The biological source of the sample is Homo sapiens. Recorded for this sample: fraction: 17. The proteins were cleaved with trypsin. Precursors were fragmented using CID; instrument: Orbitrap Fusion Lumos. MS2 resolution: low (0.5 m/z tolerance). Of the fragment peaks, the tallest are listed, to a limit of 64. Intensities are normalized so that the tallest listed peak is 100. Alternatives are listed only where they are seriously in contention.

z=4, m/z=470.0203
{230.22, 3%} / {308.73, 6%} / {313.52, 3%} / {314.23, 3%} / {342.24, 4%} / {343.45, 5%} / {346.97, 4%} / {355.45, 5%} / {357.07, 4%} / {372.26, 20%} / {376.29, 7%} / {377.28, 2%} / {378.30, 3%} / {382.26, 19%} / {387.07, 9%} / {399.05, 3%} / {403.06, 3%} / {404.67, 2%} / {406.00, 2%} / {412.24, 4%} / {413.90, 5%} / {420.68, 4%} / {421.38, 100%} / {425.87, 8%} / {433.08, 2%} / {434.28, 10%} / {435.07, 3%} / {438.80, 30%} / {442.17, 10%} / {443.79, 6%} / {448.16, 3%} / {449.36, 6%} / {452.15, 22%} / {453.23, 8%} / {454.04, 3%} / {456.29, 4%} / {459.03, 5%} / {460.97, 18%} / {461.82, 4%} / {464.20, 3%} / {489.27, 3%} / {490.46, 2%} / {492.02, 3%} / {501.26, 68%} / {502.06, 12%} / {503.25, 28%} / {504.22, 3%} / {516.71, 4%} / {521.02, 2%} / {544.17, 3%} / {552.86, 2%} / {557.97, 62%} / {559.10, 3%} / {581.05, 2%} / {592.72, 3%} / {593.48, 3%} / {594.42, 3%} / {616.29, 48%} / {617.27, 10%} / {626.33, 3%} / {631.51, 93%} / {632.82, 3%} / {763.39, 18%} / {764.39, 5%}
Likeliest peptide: [+229.1629]-DTGIFLDLM[+15.9949]HLK[+229.1629], high, 99%
Modifications: a TMT 6/10/11-plex tag on the N-terminus, oxidation on M9 and a TMT 6/10/11-plex tag on K12
Chemical formula: C80[13C]8H143N17[15N]2O23S
Share of listed intensity explained: 69%
Bond coverage: 6 of 11
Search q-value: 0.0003
Source protein: X-ray repair cross-complementing protein 6 (XRCC6, P12956)
Location: 195-206
Observed mass: 1876.052 Da
Order taken from the database: D1-G3, D7-H10
Ion assignments:
421.38  y8³⁺
631.51  y8²⁺
501.26  y6²⁺
557.97  y7²⁺
616.29  b4
438.80  b6²⁺
503.25  b3
372.26  y7³⁺
382.26  b5²⁺
763.39  b5
617.27  b4 iso1
376.29  y1
764.39  b5 iso1
504.22  b3 iso1
489.27  y2
377.28  y1 iso1